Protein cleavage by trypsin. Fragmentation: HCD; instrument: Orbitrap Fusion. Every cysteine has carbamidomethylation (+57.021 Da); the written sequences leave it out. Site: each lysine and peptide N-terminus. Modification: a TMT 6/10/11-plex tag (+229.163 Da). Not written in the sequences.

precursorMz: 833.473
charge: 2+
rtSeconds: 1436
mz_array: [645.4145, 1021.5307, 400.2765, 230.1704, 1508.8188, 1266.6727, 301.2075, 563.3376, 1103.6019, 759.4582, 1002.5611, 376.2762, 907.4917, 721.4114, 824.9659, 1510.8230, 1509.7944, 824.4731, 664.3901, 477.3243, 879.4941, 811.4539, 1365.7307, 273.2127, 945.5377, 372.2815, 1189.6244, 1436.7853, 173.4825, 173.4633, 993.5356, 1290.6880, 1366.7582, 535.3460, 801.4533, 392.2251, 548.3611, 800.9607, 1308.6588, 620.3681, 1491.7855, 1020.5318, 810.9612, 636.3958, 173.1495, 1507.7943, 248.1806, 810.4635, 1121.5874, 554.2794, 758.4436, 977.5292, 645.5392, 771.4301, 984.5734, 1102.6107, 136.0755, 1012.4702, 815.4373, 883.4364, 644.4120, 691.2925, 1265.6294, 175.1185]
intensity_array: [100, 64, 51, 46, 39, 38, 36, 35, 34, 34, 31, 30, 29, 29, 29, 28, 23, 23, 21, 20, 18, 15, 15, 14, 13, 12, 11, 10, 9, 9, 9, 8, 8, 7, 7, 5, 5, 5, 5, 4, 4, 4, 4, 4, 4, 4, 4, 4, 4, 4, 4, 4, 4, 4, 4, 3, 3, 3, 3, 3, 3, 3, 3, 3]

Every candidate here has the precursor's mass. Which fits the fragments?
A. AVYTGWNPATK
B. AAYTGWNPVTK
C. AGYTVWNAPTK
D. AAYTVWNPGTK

AVYTGWNPATK, listed as A. Matching the b and y ions to the spectrum gives 18 for A, 6 for B, 12 for C and 6 for D.

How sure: 0.99
What each peak is:
* 645.4145 = y4
* 1021.5307 = b7
* 400.2765 = b2
* 230.1704 = cleaved tag
* 1266.6727 = y9
* 301.2075 = b1
* 563.3376 = b3
* 1103.6019 = y8
* 759.4582 = y5
* 1002.5611 = y7
* 376.2762 = y1
* 907.4917 = b6
* 721.4114 = b5
* 824.9659 = precursor-NH3++
* 824.4731 = precursor-H2O++
* 664.3901 = b4
* 477.3243 = y2
* 879.4941 = a6
* 1365.7307 = y10
* 273.2127 = a1
* 945.5377 = y6
* 372.2815 = a2
* 1189.6244 = b9
* 993.5356 = a7
* 535.3460 = a3
* 548.3611 = y3
* 636.3958 = a4
* 136.0755 = imm(Y)